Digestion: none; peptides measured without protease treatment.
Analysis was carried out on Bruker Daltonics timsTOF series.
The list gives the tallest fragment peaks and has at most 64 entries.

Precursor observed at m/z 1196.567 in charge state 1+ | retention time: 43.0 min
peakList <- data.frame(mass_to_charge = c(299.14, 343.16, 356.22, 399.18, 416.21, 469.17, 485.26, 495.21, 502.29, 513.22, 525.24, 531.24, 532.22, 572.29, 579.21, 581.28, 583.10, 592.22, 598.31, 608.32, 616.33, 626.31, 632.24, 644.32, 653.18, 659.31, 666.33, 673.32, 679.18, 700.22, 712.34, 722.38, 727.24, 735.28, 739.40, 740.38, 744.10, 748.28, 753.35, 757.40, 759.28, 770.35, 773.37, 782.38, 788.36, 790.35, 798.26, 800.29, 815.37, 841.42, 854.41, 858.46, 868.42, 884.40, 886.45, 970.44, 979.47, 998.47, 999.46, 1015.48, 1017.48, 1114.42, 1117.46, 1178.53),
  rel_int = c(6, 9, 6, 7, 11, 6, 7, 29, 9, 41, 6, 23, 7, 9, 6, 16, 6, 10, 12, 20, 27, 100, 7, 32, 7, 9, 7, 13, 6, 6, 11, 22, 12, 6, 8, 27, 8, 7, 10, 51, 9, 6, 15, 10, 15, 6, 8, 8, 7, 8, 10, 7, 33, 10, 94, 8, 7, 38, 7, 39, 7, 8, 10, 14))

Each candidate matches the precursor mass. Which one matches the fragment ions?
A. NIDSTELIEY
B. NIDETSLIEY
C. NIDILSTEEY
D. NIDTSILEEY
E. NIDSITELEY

Answer D: NIDTSILEEY. Count of matched b and y ions: 7 for A, 5 for B, 5 for C, 9 for D and 6 for E.

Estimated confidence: confident, 99%
What each peak is: b3 343.16; int(ILE) 356.22; int(ILEE) 485.26; b5-H2O 513.22; b5 531.24; a6 616.33; b6-H2O 626.31; b6 644.32; y5 666.33; b7-H2O 739.40; b7-NH3 740.38; y6 753.35; b7 757.40; y7 854.41; a8 858.46; b8 886.45; b9-NH3 998.47; b9-NH3 iso1 999.46; b9 1015.48; prec-H2O 1178.53